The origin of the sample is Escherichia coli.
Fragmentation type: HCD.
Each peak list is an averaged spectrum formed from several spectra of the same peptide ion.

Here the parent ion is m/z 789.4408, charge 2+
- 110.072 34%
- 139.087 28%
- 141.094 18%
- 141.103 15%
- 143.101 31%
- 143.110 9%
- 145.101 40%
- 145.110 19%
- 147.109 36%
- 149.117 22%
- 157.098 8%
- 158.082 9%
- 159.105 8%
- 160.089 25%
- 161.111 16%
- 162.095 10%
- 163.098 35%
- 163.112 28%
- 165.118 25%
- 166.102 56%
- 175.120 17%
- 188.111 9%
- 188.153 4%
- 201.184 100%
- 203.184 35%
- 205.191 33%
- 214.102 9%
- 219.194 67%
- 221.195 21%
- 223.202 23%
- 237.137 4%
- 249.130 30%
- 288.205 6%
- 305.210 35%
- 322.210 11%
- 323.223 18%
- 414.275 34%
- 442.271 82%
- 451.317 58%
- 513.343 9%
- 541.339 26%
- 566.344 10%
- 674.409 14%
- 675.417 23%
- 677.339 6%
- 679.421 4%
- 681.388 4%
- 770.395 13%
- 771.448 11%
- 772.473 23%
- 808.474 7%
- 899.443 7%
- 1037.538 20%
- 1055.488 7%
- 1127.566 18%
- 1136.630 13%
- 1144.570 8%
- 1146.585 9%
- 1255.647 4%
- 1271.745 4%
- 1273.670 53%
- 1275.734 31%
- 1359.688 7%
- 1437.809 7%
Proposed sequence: [iTRAQ8plex]-HVGGDELDK[iTRAQ8plex] [confident]
Chemical formula: C54[13C]14H112N18[15N]2O22
Theoretical neutral mass: 1576.8670 Da
Share of listed intensity explained: 26%
From protein: Phosphate-specific transport system accessory protein PhoU (phoU, P0A9K7)
Taxon: Escherichia coli
Annotated peaks: b1 = 442.271, y1 = 451.317, intact tag = 305.210, a1 = 414.275, imm(H) = 110.072, b2 = 541.339, y7 = 1037.538, b8 = 1127.566, b5 = 770.395, y8 = 1136.630, y2 = 566.344, a2 = 513.343, b6 = 899.443, y4 = 808.474, y3 = 679.421